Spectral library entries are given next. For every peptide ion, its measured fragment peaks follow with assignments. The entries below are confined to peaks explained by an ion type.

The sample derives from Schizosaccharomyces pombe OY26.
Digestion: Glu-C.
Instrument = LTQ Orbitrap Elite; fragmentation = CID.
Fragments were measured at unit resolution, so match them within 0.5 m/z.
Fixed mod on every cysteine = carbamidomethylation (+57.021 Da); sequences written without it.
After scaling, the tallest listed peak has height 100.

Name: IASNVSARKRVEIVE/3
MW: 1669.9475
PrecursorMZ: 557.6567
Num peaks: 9
185.15 3 b2
593.82 3 y10²⁺
656.53 8 b12²⁺
700.48 6 y12²⁺
713.10 16 b13²⁺
744.13 100 y13²⁺
762.76 46 b14²⁺
770.91 14 y14-NH3²⁺ or y14-H2O²⁺
779.76 39 y14²⁺
Est. probability: 99%

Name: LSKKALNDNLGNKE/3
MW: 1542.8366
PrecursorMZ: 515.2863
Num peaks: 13
435.77 43 b8²⁺
447.18 100 y4
448.18 25 y4 M+1
549.47 23 b10²⁺
560.26 43 y5
577.86 12 b11²⁺
608.24 20 y11²⁺
635.02 35 b12²⁺
641.39 13 b6
672.57 64 y12²⁺
674.61 32 y6
699.09 55 b13²⁺
715.87 37 y13²⁺
Est. probability: 99%

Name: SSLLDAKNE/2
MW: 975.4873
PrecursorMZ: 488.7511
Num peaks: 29
148.10 3 y1
175.03 5 b2
245.13 7 y2-NH3
270.16 48 b3-H2O
288.15 24 b3
373.27 13 y3-NH3 or a4
383.34 5 b4-H2O
390.26 11 y3
401.77 47 y7²⁺
443.35 3 y4-H2O
461.31 28 y4
462.28 7 y4 M+1
516.31 8 b5
558.35 5 y5-H2O
559.31 13 y5-NH3
560.35 3 y5-NH3 M+1
569.41 6 b6-H2O
576.32 100 y5
577.35 17 y5 M+1
587.36 6 b6
671.42 4 y6-H2O
672.37 8 y6-NH3
689.44 58 y6
690.44 11 y6 M+1
715.49 7 b7
802.47 18 y7
803.45 4 y7 M+1
829.58 8 b8
830.55 5 b8 M+1
Est. probability: 99%

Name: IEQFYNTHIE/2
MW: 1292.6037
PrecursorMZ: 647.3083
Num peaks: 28
215.01 17 a2
243.04 24 b2
261.05 6 y2
371.16 28 b3
398.11 15 y3
490.32 7 a4
499.23 28 y4
517.29 100 b8²⁺ or y8-H2O²⁺
526.24 20 y8²⁺
595.24 12 y5-H2O
596.25 17 y5-NH3
613.27 62 y5
614.23 19 y5 M+1
653.29 5 a5
681.26 14 b5
682.39 5 b5 M+1
758.24 8 y6-H2O
776.35 80 y6
795.34 5 b6
905.34 8 y7-H2O
923.40 63 y7
924.37 24 y7 M+1
1033.40 16 b8
1034.41 30 y8-NH3
1035.40 11 y8-NH3 M+1
1051.42 51 y8
1052.55 28 y8 M+1
1180.56 6 y9
Est. probability: 99%

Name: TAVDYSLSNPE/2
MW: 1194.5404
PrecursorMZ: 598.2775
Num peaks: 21
227.02 7 y2-H2O
245.06 100 y2
359.17 13 y3
387.17 7 b4
446.19 14 y4
550.21 37 b5
559.26 27 y5
619.28 6 b6-H2O
637.26 19 b6
646.30 59 y6
647.27 6 y6 M+1
732.42 19 b7-H2O
750.36 28 b7
809.38 9 y7
819.44 9 b8-H2O
837.39 13 b8
924.35 9 y8
933.49 26 b9-H2O
951.41 56 b9
952.54 7 b9 M+1
1048.55 19 b10
Est. probability: 99%